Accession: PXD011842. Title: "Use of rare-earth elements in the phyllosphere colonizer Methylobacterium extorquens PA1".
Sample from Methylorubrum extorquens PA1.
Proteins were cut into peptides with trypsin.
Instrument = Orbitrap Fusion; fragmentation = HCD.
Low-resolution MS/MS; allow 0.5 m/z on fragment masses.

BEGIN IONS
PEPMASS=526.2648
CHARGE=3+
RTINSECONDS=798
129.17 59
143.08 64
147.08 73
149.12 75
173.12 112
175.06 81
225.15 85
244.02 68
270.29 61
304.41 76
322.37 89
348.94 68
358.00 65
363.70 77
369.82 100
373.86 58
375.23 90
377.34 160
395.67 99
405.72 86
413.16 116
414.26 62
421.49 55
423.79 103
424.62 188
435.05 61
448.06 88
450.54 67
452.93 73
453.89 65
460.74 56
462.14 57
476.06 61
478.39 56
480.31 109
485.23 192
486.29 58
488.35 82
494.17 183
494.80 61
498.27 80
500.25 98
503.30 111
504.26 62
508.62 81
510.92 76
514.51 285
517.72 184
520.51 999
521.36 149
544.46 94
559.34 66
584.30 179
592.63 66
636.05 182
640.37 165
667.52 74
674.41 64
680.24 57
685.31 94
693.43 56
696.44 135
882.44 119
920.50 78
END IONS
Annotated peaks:
y1 175.06
y9^3 369.82
y3 375.23
y6^2 377.34
b8^2 413.16
y8^2 or y4-H2O 485.23
y4 503.30
parent-H2O^3 520.51
y5 640.37
y12^2 674.41
y7 882.44
First choice: QTGALHSELHQAER
How sure: very strong, 99%
Mods: none
Error: -1.8 ppm
Explained intensity: 31%
Protein: DNA primase (dnaG, A0A2N9AY96)
Protein positions: 591-604
Species: Methylorubrum extorquens
Neutral mass: 1575.773 Da
Order not fixed by the main ion series: Q1-T2, G3-L5, H6-S7, A12-E13